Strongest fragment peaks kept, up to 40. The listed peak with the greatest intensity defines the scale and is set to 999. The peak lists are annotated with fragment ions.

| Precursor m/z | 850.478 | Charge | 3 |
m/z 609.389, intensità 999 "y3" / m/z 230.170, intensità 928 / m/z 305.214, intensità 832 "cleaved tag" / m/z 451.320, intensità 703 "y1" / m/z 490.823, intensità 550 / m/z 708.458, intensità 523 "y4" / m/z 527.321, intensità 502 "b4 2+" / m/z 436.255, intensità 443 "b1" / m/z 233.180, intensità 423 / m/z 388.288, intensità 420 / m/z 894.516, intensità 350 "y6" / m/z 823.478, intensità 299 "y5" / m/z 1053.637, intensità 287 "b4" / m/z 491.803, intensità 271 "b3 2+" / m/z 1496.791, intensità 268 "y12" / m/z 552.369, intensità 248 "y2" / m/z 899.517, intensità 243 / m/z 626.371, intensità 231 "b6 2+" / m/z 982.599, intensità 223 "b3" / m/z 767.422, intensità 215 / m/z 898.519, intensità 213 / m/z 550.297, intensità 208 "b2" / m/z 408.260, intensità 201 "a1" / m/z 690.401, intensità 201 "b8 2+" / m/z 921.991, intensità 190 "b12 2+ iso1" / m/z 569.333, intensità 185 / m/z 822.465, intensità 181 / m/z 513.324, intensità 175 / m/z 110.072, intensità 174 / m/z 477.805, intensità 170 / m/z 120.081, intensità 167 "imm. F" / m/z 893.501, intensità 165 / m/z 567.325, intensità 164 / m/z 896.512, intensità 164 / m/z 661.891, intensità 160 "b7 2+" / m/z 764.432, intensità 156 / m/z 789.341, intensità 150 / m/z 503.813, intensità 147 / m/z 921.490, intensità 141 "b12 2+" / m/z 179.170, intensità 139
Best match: [+304.2071]-MNK[+304.2071]APTAGFEADVGTK[+304.2071]
Est. probability: 0.99
Calculated monoisotopic mass: 2548.4141 Da | Explained intensity: 60% | Cleavages seen: 13 of 15 | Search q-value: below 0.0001 | Protein match: CMP-N-acetylneuraminate-beta-galactosamide-alpha-2,3-sialyltransferase 1 (ST3GAL1, Q11201) | Residues: 169-184 | Stretches of unproven order: P5-T6, F9-E10

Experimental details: The sample was obtained from Homo sapiens. Sample details: strain: LNCaP; material: nuclear lysate. Proteolytic enzyme: trypsin. Mass spectrometer Orbitrap Exploris 480, fragmentation HCD.